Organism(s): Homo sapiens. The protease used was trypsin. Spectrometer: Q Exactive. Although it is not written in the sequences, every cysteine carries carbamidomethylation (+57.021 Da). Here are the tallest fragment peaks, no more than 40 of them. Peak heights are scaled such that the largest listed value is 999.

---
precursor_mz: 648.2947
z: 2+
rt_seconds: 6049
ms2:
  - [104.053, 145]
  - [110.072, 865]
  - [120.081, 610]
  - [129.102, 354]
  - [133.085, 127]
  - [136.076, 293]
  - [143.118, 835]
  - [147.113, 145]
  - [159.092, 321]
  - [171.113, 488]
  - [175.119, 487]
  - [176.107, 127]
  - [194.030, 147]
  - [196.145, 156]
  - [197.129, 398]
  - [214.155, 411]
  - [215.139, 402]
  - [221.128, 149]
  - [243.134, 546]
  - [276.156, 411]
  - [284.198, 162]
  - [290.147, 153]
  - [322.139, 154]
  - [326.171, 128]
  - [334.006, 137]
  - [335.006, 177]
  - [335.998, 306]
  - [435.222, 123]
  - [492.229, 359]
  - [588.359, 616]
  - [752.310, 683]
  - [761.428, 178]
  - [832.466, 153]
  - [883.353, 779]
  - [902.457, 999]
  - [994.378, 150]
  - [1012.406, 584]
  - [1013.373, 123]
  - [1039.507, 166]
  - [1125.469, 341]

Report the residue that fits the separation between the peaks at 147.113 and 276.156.
The gap is 129.043, which matches glutamate (E), residue mass 129.043.

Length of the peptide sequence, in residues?
A total of 11 residues.

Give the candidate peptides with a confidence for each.
- GLLEMMETDEK | 99%

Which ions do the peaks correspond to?
104.053 (immonium M), 129.102 (y1-H2O), 143.118 (a2), 147.113 (y1), 171.113 (b2), 276.156 (y2), 284.198 (b3), 492.229 (y4), 752.310 (y6), 883.353 (y7), 994.378 (y8-H2O), 1012.406 (y8), 1125.469 (y9)

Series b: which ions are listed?
b2 and b3.

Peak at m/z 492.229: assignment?
The peak at m/z 492.229 is y4: the last 4 residues (TDEK), charge 1+.

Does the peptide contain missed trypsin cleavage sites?
There are none.

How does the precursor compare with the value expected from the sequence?
That is an error of -2.8 ppm, since the calculated m/z is 648.2965.